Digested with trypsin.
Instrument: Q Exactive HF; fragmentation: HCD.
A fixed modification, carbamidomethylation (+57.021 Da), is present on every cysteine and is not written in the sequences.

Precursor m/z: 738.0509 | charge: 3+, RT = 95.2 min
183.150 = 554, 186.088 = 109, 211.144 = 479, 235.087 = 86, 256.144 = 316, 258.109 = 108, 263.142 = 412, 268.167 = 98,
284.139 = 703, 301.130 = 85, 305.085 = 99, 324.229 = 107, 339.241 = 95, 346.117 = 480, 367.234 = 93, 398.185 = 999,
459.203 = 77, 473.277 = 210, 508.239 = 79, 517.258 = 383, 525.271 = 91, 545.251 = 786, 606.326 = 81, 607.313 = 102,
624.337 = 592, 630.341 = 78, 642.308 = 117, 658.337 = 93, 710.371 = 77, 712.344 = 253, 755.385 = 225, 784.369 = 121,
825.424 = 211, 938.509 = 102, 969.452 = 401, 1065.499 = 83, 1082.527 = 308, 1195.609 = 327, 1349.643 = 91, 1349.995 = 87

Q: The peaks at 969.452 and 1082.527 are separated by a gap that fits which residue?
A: They sit 113.075 apart, and that matches leucine or isoleucine (L/I) (residue mass 113.084).

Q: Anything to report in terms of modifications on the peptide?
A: No.

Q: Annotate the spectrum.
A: y2 +LM (263.142) | y4 +PL (473.277) | b2 +QE (258.109) | b5 +PLG (525.271) | b6 +V (624.337) | b7 +C (784.369) | b9 +GQ (969.452) | b10 +I (1082.527) | b11 +I (1195.609) | b5-NH3 (508.239) | b6-H2O (606.326) | b6-NH3 (607.313) | b10-NH3 (1065.499) | PLG internal (268.167) | IIP internal (324.229) | CGQ internal (346.117) | PLGV internal (367.234) | PWN internal (398.185) | CGQI internal (459.203) | PWNF internal (545.251) | PWNFP internal (642.308) | PWNFPL internal (755.385)

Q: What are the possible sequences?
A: QEPLGVCGQIIPWNFPLLM 0.99

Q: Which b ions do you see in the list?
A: b2, b5, b6, b7, b9, b10 and b11.

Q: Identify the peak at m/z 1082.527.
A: Assignment for m/z 1082.527: b10, i.e. the first 10 residues (QEPLGVCGQI), charge 1+.

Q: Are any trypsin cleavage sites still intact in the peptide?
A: None present.

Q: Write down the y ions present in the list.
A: y2 and y4.